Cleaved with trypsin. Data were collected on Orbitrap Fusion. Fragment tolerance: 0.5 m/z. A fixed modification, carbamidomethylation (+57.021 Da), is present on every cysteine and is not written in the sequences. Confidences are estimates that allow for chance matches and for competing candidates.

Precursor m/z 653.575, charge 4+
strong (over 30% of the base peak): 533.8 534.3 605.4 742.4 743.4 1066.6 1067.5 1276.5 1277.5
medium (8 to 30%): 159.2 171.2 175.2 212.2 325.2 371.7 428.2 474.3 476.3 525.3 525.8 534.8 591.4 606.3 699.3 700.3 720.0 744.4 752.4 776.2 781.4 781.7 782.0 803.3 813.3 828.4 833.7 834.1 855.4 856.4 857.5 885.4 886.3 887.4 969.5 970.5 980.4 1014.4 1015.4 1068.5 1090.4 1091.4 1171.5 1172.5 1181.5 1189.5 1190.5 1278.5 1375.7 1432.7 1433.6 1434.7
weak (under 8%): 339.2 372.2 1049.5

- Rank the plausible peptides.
  #1 LGVSVMRPEGQEFDPNLHEAVMR - confident

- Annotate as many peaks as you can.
  y1 175.2 | y4 476.3 | y5 605.4 | y6 742.4 | y6++ 371.7 | y7 855.4 | y8 969.5 | y9 1066.6 | y9++ 533.8 | y10 1181.5 | y15++ 886.3 | y20++ 1171.5 | y20+++ 781.7 | y22+++ 833.7 | b2 171.2 | y9-NH3 1049.5 | b4-H2O 339.2 | y7++ or a5 428.2 | y10++ or y15+++ 591.4 | y5 M+1 606.3 | y7 M+1 856.4 | y8 M+1 970.5 | y9 M+1 1067.5

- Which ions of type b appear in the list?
  b2.